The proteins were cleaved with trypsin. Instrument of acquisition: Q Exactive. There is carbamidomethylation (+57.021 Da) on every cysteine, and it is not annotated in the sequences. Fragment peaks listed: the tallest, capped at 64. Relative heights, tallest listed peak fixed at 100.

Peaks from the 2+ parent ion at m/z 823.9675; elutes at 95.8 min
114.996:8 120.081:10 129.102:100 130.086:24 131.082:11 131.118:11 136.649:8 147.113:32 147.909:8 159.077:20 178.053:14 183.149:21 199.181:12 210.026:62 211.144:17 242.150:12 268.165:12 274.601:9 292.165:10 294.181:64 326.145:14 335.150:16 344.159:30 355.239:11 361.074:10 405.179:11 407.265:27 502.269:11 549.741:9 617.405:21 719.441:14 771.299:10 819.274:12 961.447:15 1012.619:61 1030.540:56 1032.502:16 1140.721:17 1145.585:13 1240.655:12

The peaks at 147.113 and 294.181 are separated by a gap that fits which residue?
Here the gap is 147.068, a match for phenylalanine (F) with its residue mass of 147.068.

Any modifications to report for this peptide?
Modifications to report: none.

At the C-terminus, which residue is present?
K (lysine).

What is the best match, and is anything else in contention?
1. SAQGYKPIANPILFK [99%]

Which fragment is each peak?
120.081: F immonium, 129.102: y1-H2O, 130.086: y1-NH3, 131.082: a2, 147.113: y1, 159.077: b2, 183.149: internal-PI-CO, 211.144: internal-PI, 292.165: internal-YK, 294.181: y2, 326.145: b4-H2O, 344.159: b4, 407.265: y3, 617.405: y5, 1012.619: y9, 1030.540: b10, 1140.721: y10, 1240.655: b12

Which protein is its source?
Uncharacterized protein (LtaPh_1803300, A0A640KDG8, Leishmania tarentolae), residues 22 to 36.

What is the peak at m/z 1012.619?
m/z 1012.619: y9, the last 9 residues (PIANPILFK), charge 1+.

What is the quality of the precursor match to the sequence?
Calculated m/z 823.9669 implies an error of +0.8 ppm.